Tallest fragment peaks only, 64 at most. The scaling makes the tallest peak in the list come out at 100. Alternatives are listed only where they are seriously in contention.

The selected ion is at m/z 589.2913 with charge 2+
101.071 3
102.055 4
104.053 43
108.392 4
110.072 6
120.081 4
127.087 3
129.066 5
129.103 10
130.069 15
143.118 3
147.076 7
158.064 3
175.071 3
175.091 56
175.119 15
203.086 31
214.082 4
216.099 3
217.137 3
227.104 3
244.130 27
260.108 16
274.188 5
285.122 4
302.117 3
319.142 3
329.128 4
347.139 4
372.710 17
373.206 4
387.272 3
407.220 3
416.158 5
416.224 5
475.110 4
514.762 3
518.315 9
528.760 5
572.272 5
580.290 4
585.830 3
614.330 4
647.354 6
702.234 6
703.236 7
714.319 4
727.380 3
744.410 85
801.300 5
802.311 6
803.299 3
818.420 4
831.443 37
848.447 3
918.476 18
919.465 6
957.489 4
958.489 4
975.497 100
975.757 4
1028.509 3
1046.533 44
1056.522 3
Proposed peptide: MAGSSPEMLVR
Probability correct: 99%
Modified residues: none; Formula: C48H84N14O16S2; Error: +4.2 ppm; Intensity explained: 76%; Backbone bonds with an ion: 10 of 10; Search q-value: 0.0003; Source protein: Anthranilate synthase component 1 (SAMN02745219_02008, A0A1M6HGA7); Position in protein: 345-355; Cleavage: one end was not made by the enzyme
Labelled peaks: int. AG-CO at 101.071 | Imm-E at 102.055 | Imm-M at 104.053 | int. AG at 129.066 | int. SS-CO at 147.076 | int. SS at 175.071 | a2 at 175.091 | y1 at 175.119 | b2 at 203.086 | int. AGS at 216.099 | int. PE at 227.104 | b3 at 260.108 | y2 at 274.188 | a4 at 319.142 | b4-H2O at 329.128 | b4 at 347.139 | y6^2+ at 372.710 | y3 at 387.272 | y7-H2O^2+ at 407.220 | b5-H2O at 416.158 | y7^2+ at 416.224 | y10-H2O^2+ at 514.762 | y4 at 518.315 | precursor-H2O^2+ at 580.290 | y5 at 647.354 | y6-NH3 at 727.380 | y6 at 744.410 | y7 at 831.443 | y8 at 918.476 | y9-H2O at 957.489 | y9 at 975.497 | y10 at 1046.533

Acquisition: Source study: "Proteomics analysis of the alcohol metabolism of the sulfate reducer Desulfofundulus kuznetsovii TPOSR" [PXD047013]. organism=Desulfofundulus sp. TPOSR. Experimental condition: strain: TPOSR (DSM 110707); genome: GCF_011393055.1; material: cells; treatment: lactate (20 mM) as electron donor; time: mid-exponential phase. Digestion protease: trypsin. Setup: Orbitrap Exploris 480, HCD.